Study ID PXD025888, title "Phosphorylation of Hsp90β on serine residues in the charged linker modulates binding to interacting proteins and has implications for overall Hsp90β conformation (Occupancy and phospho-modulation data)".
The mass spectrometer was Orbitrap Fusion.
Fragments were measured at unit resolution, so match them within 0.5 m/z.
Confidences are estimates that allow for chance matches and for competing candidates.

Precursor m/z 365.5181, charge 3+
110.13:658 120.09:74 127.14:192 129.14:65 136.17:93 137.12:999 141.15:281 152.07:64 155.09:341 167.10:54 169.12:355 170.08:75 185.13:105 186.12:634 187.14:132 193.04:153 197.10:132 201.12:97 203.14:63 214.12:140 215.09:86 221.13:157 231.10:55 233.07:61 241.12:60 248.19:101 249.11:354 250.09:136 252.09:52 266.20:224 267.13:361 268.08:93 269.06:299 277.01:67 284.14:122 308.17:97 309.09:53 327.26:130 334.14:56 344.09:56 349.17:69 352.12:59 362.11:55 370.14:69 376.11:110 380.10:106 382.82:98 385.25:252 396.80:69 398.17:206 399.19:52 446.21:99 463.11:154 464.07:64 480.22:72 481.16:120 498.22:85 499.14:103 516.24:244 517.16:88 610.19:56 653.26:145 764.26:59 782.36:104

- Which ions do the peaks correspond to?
  155.09 is y1+, 284.14 is y2+, 385.25 is y3+, 193.04 is y3++, 516.24 is y4+, 653.26 is y5+, 327.26 is y5++, 782.36 is y6+, 214.12 is b2+, 137.12 is y1-H2O+, 267.13 is y2-NH3+, 382.82 is y6-H2O++, 197.10 is b2-NH3+, 186.12 is a2+, 498.22 is y8++ or y4-H2O+, 110.13 is Imm-H, 517.16 is y4+ 13C

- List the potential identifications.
  VNVEHMTEK(+8.01) - 99%